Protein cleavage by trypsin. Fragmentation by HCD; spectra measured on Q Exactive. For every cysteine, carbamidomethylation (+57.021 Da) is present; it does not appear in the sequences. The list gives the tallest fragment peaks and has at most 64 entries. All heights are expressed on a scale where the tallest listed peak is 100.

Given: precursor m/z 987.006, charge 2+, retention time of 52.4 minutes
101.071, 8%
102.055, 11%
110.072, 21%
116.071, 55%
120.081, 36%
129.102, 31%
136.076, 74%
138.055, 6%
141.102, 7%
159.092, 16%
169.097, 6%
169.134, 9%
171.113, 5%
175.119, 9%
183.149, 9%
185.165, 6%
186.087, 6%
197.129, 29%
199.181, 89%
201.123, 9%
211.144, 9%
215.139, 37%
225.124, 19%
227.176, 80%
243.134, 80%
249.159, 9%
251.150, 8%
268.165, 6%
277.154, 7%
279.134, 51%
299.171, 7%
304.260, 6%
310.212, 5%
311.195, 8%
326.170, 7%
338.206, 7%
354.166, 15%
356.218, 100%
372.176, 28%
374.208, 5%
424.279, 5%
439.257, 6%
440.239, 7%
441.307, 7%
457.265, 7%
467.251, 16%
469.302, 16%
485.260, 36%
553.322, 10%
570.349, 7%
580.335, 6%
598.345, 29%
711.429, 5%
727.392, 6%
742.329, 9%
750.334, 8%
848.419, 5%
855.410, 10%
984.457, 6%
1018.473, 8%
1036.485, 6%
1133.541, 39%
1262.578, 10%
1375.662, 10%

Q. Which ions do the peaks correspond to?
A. 101.071 imm. Q; 102.055 imm. E; 116.071 y1+; 136.076 imm. Y; 186.087 GQ internal; 199.181 a2+; 215.139 LE-CO internal; 225.124 LE-H2O internal; 227.176 b2+; 243.134 LE internal; 249.159 IY-CO internal; 277.154 IY internal; 279.134 y2+; 299.171 GQI internal; 338.206 b3-H2O+; 354.166 ELE-H2O internal; 356.218 b3+; 372.176 ELE internal; 374.208 y3-H2O+; 441.307 a4+; 469.302 b4+; 485.260 LELE internal; 570.349 a5+; 580.335 b5-H2O+; 598.345 b5+; 711.429 b6+; 848.419 y7+; 1018.473 y9-H2O+; 1036.485 y9+; 1133.541 y10+; 1262.578 y11+; 1375.662 y12+

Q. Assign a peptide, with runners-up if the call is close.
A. LLELEIEPGMRDGQIYP
Conf.: firm

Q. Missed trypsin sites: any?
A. The enzyme failed to cut after R11, giving a count of 1.